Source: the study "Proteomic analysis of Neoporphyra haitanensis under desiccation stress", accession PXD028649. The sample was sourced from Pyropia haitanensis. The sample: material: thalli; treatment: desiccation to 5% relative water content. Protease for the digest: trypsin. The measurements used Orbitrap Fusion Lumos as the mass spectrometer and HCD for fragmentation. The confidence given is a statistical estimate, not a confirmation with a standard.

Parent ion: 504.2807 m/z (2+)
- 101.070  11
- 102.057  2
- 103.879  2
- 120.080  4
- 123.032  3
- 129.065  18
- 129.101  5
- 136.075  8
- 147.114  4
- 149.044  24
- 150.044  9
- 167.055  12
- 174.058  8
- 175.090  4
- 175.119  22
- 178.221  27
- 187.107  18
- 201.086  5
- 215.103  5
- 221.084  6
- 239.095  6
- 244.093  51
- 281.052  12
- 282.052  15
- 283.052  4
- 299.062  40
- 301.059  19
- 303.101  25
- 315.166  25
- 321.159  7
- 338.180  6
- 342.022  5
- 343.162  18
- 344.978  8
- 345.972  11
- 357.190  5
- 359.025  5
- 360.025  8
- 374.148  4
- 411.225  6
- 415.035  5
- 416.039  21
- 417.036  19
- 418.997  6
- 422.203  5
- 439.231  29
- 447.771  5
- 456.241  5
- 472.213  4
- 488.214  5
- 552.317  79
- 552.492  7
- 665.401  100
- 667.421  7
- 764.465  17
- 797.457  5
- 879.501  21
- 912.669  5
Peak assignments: 175.119 = y1 +R; 338.180 = y2 +Y; 439.231 = y3 +T; 552.317 = y4 +L; 665.401 = y5 +I; 764.465 = y6 +V; 879.501 = y7 +D; 129.065 = b2 +GA; 244.093 = b3 +D; 343.162 = b4 +V; 456.241 = b5 +I; 321.159 = y2-NH3; 422.203 = y3-NH3; 101.070 = a2; 315.166 = a4; 187.107 = int. DV-CO; 215.103 = int. DV; 136.075 = imm(Y)
Top candidate: GADVILTYR (99%)
Modified residues: none; Calculated mass: 1006.5447 Da; Intensity explained: 54%; Bond coverage: 7 of 8; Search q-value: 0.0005; Measured neutral mass: 1006.547 Da; Stretches of unproven order: G1-A2